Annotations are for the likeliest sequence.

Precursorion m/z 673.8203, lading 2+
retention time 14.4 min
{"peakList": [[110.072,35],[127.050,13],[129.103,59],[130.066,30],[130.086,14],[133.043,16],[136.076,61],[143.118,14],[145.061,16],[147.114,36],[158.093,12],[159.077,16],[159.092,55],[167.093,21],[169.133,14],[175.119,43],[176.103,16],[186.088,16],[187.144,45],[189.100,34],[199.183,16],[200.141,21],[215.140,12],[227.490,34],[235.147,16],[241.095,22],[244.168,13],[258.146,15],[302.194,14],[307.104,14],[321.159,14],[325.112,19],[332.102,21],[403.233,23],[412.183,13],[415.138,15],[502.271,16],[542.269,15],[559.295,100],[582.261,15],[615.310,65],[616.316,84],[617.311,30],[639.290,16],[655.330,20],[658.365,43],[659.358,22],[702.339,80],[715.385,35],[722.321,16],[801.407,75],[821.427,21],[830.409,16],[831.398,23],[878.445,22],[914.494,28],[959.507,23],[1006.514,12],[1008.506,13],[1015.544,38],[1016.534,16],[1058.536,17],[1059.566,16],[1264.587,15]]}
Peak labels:
y1 147.114
y5 403.233
y7 615.310
y8 702.339
y9 801.407
y10 914.494
y11 1015.544
b2 332.102
y1-H2O 129.103
y1-NH3 130.086
y2-H2O 200.141
y3-NH3 258.146
b3-H2O 415.138
internal-AGG 186.088
immonium C(cam) 133.043
Proposed sequence: (+57.02)-NC(+57.02)TIVSPDAGGAK (prob. 85%)
Chemical formula: C54H91N17O21S; Mass error: -2.6 ppm; Backbone bonds with an ion: 7 of 12; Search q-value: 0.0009; Protein match: Ribose-phosphate pyrophosphokinase 1 (PRPS1, P60891); Protein positions: 164-176; Neutral mass: 1345.626 Da

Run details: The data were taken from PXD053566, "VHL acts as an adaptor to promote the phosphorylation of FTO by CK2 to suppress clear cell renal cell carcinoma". The material is from Homo sapiens. Proteolysis: trypsin. Recorded with HCD fragmentation (instrument: Q Exactive HF).